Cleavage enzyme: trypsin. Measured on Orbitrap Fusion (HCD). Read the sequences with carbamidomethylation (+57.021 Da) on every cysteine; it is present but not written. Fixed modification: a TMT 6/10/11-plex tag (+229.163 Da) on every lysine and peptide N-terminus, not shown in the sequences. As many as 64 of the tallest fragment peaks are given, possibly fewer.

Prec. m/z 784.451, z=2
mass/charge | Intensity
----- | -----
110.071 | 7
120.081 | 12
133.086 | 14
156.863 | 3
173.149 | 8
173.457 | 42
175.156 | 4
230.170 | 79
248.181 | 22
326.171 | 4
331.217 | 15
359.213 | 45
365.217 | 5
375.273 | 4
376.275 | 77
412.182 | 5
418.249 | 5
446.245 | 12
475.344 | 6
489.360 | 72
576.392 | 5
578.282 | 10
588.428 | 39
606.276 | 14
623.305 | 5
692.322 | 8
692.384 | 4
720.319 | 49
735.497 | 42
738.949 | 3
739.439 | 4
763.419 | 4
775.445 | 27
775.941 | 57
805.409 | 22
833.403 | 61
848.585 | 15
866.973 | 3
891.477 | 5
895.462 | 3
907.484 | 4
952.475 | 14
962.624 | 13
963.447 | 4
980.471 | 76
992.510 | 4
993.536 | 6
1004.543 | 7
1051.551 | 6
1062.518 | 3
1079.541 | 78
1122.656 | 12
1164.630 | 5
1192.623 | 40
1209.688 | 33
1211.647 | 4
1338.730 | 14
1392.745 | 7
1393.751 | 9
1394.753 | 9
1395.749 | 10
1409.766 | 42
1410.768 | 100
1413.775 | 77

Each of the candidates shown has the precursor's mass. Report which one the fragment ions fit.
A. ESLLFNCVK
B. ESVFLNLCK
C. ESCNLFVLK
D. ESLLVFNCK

Option C, ESCNLFVLK.

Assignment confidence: 99%
Fragment ions:
mz,ion
230.17,whole tag
1079.54,b7+
376.28,y1+
980.47,b6+
489.36,y2+
833.40,b5+
775.94,p-NH3++
720.32,b4+
359.21,b1+
735.50,y4+
1192.62,b8+
588.43,y3+
1209.69,y8+
775.45,p-H2O++
805.41,a5+
331.22,a1+
848.59,y5+
952.48,a6+
606.28,b3+
962.62,y6+
120.08,imm(F)
1122.66,y7+
446.25,b2+
578.28,a3+
692.32,a4+
1051.55,a7+
418.25,a2+
1164.63,a8+
963.45,b6-NH3+
1062.52,b7-NH3+